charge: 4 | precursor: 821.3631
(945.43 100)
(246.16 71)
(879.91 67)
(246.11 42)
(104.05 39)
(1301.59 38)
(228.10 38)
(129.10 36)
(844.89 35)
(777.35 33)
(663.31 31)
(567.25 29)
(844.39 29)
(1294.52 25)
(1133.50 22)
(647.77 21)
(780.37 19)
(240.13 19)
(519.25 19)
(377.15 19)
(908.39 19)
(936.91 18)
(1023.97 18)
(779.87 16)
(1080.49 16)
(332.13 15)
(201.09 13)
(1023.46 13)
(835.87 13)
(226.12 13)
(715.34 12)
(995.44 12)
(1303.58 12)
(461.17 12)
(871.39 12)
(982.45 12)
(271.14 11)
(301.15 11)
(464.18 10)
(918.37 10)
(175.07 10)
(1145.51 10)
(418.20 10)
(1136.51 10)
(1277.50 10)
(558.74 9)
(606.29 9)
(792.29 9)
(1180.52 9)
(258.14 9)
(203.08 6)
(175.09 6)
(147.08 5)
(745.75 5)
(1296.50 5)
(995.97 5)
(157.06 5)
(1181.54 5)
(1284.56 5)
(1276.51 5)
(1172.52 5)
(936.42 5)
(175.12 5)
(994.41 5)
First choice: SSAMSSDGSLAENGVMAEEKPAPQMNGSTGDAR
Reliability: confident
Mods: none | Precursor mass error: -0.1 ppm | Bond coverage: 23 of 32 | Source protein: Constitutive coactivator of PPAR-gamma-like protein 1 (FAM120A, Q9NZB2) | Measured neutral mass: 3281.423 Da | Order not fixed by the main ion series: S6-A11, P21-A22, P23-Q24, G30-D31
Peak assignments:
(945.43 100) = y18++
(246.16 71) = y2
(879.91 67) = y17++
(246.11 42) = b3
(104.05 39) = imm M
(1301.59 38) = y13
(228.10 38) = b3-H2O
(129.10 36) = unassigned
(844.89 35) = y16++ isotope
(777.35 33) = y8
(663.31 31) = y7
(567.25 29) = y11++
(844.39 29) = y16++
(1294.52 25) = b14
(1133.50 22) = y11
(647.77 21) = unassigned
(780.37 19) = y15++ isotope
(240.13 19) = internal EK-H2O
(519.25 19) = y5
(377.15 19) = b4
(908.39 19) = y9
(936.91 18) = y18-NH3++
(1023.97 18) = unassigned
(779.87 16) = y15++
(1080.49 16) = y21++
(332.13 15) = internal MAE
(201.09 13) = internal AE
(1023.46 13) = y20++
(835.87 13) = y16-NH3++
(226.12 13) = internal PQ
(715.34 12) = y14++
(995.44 12) = unassigned
(1303.58 12) = unassigned
(461.17 12) = internal MAEE
(871.39 12) = y17-NH3++
(982.45 12) = unassigned
(271.14 11) = internal NGV
(301.15 11) = unassigned
(464.18 10) = b5
(918.37 10) = unassigned
(175.07 10) = b2
(1145.51 10) = unassigned
(418.20 10) = y4
(1136.51 10) = y22-NH3++
(1277.50 10) = b14-NH3
(558.74 9) = y11-NH3++
(606.29 9) = y6
(792.29 9) = b9-H2O
(1180.52 9) = unassigned
(258.14 9) = internal EK
(203.08 6) = internal AM
(175.09 6) = internal AM-CO
(147.08 5) = a2
(745.75 5) = unassigned
(1296.50 5) = unassigned
(995.97 5) = unassigned
(157.06 5) = b2-H2O
(1181.54 5) = unassigned
(1284.56 5) = y13-NH3
(1276.51 5) = b14-H2O
(1172.52 5) = unassigned
(936.42 5) = y18-H2O++
(175.12 5) = y1
(994.41 5) = b11

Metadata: Sample: Homo sapiens. The sample: strain: HEK293T; medium: DMEM with 10% fetal calf serum and 2 mM glutamine; method: Q Exactive, HCD, label-free. Peptides were generated by digestion with trypsin. These are HCD spectra.